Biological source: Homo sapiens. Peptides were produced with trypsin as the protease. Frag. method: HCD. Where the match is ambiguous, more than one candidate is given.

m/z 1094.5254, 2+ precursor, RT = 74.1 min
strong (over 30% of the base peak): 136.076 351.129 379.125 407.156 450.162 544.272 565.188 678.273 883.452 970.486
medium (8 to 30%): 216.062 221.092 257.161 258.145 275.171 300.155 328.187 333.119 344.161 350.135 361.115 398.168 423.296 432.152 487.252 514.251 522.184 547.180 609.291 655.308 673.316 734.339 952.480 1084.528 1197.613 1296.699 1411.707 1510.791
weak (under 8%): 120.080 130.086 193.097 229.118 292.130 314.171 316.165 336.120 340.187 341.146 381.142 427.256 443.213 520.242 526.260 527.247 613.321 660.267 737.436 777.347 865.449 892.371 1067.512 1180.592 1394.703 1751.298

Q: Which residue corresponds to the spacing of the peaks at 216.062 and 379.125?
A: Spacing 163.063 -> tyrosine (Y), residue mass 163.063.

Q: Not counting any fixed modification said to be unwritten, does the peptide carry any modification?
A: Yes, the peptide bears carbamylation on the N-terminus.

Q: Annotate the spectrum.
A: 275.171 y2 +QK, 487.252 y4 +PD, 544.272 y5 +G, 673.316 y6 +E, 883.452 y8 +PL, 970.486 y9 +S, 1084.528 y10 +N, 1197.613 y11 +L, 1411.707 y13 +DV, 216.062 b2 +[Carbamyl]-DG, 379.125 b3 +Y, 450.162 b4 +A, 565.188 b5 +D, 678.273 b6 +I, 777.347 b7 +V, 892.371 b8 +D, 130.086 y1-17, 257.161 y2-18, 258.145 y2-17, 526.260 y5-18, 527.247 y5-17, 655.308 y6-18, 865.449 y8-18, 952.480 y9-18, 1180.592 y11-17, 361.115 b3-18, 432.152 b4-18, 547.180 b5-18, 660.267 b6-18, 351.129 a3, 193.097 GY-28 internal, 221.092 GY internal, 229.118 DI internal, 292.130 GYA internal, 300.155 ADI internal, 314.171 VDV internal, 328.187 DIV internal, 340.187 PLE internal, 341.146 PDQ internal, 350.135 YAD internal, 398.168 GPDQ internal, 407.156 GYAD internal, 427.256 IVDV internal, 443.213 DIVD internal, 609.291 PLEGPD internal, 136.076 imm Y

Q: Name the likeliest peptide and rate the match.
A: [Carbamyl]-DGYADIVDVLNSPLEGPDQK 0.99

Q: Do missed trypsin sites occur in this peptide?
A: No missed cleavages.

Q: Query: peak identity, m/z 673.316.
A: Peak m/z 673.316 -> y6: the last 6 residues (EGPDQK), charge 1+.

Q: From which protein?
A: Acyl-coenzyme A thioesterase 1 (ACOT1, Q86TX2), residues 287 to 306 (other genes whose proteins hold it: 1).